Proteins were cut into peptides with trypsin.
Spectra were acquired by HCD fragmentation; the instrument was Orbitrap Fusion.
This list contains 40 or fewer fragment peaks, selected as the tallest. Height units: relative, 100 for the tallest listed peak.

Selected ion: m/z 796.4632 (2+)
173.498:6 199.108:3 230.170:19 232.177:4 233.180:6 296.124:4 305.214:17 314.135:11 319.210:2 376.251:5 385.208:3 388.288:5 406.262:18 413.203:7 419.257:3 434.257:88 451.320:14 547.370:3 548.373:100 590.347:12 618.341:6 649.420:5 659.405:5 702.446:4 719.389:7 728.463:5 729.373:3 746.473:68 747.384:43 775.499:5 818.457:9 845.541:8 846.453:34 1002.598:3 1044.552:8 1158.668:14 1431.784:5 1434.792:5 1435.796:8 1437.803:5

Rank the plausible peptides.
(+304.21)-EPSEVPTPK(+304.21)
Match confidence: confident, 99%

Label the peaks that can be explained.
199.108 is int. PT, 296.124 is int. PSE-H2O, 305.214 is intact tag, 314.135 is int. PSE, 406.262 is a1, 413.203 is int. PSEV, 434.257 is b1, 451.320 is y1, 548.373 is y2, 590.347 is a3, 618.341 is b3, 649.420 is y3, 719.389 is a4, 728.463 is y4-H2O, 729.373 is b4-H2O, 746.473 is y4, 747.384 is b4, 818.457 is a5, 845.541 is y5, 846.453 is b5, 1044.552 is b7, 1158.668 is y8

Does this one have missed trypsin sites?
Missed cleavages: none.

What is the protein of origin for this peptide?
High mobility group protein HMG-I/HMG-Y (Hmga1, Q8K585), residues 47 to 55.